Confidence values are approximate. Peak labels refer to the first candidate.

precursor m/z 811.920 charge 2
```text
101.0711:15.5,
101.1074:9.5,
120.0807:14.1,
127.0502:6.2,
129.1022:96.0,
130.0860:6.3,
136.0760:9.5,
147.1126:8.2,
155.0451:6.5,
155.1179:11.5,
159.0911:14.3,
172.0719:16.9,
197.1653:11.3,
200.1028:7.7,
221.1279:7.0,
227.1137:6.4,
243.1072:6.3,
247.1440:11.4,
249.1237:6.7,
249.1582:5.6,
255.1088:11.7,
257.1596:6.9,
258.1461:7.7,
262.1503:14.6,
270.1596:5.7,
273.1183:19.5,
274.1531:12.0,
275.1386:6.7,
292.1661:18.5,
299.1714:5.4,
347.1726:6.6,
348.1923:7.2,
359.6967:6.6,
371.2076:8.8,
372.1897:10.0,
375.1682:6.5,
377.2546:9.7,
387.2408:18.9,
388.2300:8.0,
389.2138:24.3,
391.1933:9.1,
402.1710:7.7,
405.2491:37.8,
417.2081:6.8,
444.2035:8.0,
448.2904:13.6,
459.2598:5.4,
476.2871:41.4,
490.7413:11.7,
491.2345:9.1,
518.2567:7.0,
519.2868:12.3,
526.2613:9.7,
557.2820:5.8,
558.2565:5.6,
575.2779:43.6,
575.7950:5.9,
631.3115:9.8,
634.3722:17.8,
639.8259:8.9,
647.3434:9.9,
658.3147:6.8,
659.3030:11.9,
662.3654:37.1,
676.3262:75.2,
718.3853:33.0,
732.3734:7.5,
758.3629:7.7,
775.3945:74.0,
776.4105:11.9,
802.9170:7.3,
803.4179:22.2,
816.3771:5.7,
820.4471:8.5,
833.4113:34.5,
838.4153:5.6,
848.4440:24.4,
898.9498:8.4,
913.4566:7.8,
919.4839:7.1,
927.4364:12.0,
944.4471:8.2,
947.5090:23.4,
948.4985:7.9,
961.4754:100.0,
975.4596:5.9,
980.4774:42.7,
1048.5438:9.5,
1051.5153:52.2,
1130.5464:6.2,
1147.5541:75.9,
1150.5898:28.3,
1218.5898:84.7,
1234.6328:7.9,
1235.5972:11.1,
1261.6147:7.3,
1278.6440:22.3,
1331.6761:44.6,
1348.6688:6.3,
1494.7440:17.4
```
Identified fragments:
* 147.1126 = y1+ +K
* 389.2138 = y3+ +NQ
* 518.2567 = y4+ +E
* 575.2779 = y5+ +G
* 676.3262 = y6+ +T
* 775.3945 = y7+ +V
* 961.4754 = y8+ +W
* 1147.5541 = y9+ +W
* 1218.5898 = y10+ +A
* 1331.6761 = y11+ +I
* 1494.7440 = y12+ +Y
* 292.1661 = b2+ +KY
* 405.2491 = b3+ +I
* 476.2871 = b4+ +A
* 662.3654 = b5+ +W
* 848.4440 = b6+ +W
* 947.5090 = b7+ +V
* 1234.6328 = b10+ +TGE
* 1348.6688 = b11+ +N
* 129.1022 = y1-H2O+
* 130.0860 = y1-NH3+
* 257.1596 = y2-H2O+
* 258.1461 = y2-NH3+
* 372.1897 = y3-NH3+
* 558.2565 = y5-NH3+
* 658.3147 = y6-H2O+
* 659.3030 = y6-NH3+
* 758.3629 = y7-NH3+
* 944.4471 = y8-NH3+
* 274.1531 = b2-H2O+
* 275.1386 = b2-NH3+
* 387.2408 = b3-H2O+
* 459.2598 = b4-NH3+
* 101.1074 = a1+
* 377.2546 = a3+
* 448.2904 = a4+
* 634.3722 = a5+
* 820.4471 = a6+
* 802.9170 = p-H2O++
* 243.1072 = internal-NQ
* 348.1923 = internal-YIA
* 371.2076 = internal-IAW
* 444.2035 = internal-AWW
* 101.0711 = imm Q
* 136.0760 = imm Y
* 159.0911 = imm W
Sequence: KYIAWWVTGENQK
Match confidence: very strong
Mods: none
Calculated mass: 1621.8253 Da
Bond coverage: 12 of 12
From protein: Verru_Chthon cassette protein A (Amuc_0172, B2ULX2)
Taxon: Akkermansia muciniphila
Measured neutral mass: 1621.825 Da
Residues whose order the peaks leave open: none
Looks chimeric with: GNTFAQIKTEDKDGYNAIQVAFDAQKESR (4+), giving b2+ 172.0719, y2+ 262.1503, b3+ 273.1183, y3+ 391.1933, y4+ 519.2868, y5+ 647.3434, y6+ 718.3853, y7+ 833.4113, y8+ 980.4774, y9+ 1051.5153, y10+ 1150.5898, y11+ 1278.6440

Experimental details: Sampled organism(s): Akkermansia muciniphila ATCC BAA-835. Recorded for this sample: strain: MucT (ATCC BAA-835); material: cells; medium: basal medium; treatment: vehicle control; time: 21 h. For digestion, trypsin was used. Instrument: Orbitrap Exploris 480 (fragmentation by HCD).